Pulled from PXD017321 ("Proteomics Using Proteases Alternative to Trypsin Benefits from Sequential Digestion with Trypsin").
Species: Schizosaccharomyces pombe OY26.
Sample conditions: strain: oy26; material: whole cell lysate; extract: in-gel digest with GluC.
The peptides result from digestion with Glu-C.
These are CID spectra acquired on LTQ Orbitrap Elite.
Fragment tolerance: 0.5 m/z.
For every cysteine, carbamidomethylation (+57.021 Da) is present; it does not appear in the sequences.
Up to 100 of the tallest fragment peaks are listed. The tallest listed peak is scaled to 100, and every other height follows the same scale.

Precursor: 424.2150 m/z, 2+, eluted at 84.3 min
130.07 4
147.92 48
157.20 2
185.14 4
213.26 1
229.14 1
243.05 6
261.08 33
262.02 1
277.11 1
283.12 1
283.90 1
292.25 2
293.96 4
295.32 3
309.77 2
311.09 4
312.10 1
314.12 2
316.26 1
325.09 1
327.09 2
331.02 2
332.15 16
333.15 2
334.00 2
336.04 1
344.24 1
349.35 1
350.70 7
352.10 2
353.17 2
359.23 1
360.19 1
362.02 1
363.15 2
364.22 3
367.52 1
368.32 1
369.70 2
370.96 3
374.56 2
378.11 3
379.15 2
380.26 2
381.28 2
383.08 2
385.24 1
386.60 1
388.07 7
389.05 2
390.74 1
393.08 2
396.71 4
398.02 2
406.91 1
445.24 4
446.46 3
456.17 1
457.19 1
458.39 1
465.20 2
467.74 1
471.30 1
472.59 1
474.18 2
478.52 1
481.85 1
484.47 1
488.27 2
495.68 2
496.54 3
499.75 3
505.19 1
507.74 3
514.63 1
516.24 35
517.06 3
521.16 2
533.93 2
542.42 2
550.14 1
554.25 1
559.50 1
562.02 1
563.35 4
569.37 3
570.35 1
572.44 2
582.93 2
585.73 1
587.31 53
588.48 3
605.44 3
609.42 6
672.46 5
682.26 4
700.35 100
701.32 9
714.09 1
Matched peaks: 147.92 (y(1)); 261.08 (y(2)); 332.15 (y(3)); 445.24 (y(4)); 516.24 (b(4)); 587.31 (b(5)); 700.35 (b(6)); 130.07 (y(1)-H2O); 682.26 (b(6)-H2O); 488.27 (a(4)); 517.06 (b(4) iso1); 588.48 (b(5) iso1); 701.32 (b(6) iso1)
Candidate peptides:
1. IECIALE - 99%
PTMs: only the fixed ones
Molecular formula: C36H62N8O13S
Precursor mass error: -0.3 ppm
Measured neutral mass: 846.415 Da
Order not shown by the fragments: I1-C3